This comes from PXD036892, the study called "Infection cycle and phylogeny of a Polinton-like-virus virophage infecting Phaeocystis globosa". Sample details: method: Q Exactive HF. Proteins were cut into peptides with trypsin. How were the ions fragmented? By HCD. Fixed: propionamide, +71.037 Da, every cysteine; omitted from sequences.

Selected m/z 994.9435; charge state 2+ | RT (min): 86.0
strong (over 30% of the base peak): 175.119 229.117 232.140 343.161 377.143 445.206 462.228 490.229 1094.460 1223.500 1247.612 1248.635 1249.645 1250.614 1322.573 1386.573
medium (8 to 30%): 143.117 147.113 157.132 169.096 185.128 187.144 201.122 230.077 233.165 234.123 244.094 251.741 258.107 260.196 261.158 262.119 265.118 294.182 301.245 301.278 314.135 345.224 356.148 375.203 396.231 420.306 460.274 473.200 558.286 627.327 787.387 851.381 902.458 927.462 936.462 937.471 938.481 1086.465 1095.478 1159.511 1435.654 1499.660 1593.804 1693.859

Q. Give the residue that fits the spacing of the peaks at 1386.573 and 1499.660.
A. Peak-to-peak difference 113.087; matches leucine or isoleucine (L/I), residue mass 113.084.

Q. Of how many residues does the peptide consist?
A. 16 amino acid residues.

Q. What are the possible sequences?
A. LDNFIYENEDEM[Oxidation]AELK
Confidence: 99%

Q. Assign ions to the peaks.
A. 1386.57 -> y11; 490.23 -> b4; 343.16 -> b3; 1322.57 -> y11-CH4SO; 1094.46 -> y9; 377.14 -> internal-DNF; 1223.50 -> y10; 229.12 -> b2; 1499.66 -> y12; 1159.51 -> y10-CH4SO; 260.20 -> y2; 147.11 -> y1; 201.12 -> a2; 1435.65 -> y12-CH4SO; 473.20 -> b4-NH3; 787.39 -> y7-CH4SO; 851.38 -> y7; 375.20 -> internal-NFI; 460.27 -> y4

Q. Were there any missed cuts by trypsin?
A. The peptide contains none.

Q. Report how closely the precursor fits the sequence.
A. The mass error is +0.2 ppm, as the calculated m/z is 994.9433.

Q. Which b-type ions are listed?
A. b2, b3 and b4.

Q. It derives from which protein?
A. Protein kinase domain-containing protein (PANT1444_LOCUS2813, A0A7S0E1V6, Phaeocystis antarctica), residues 199 to 214.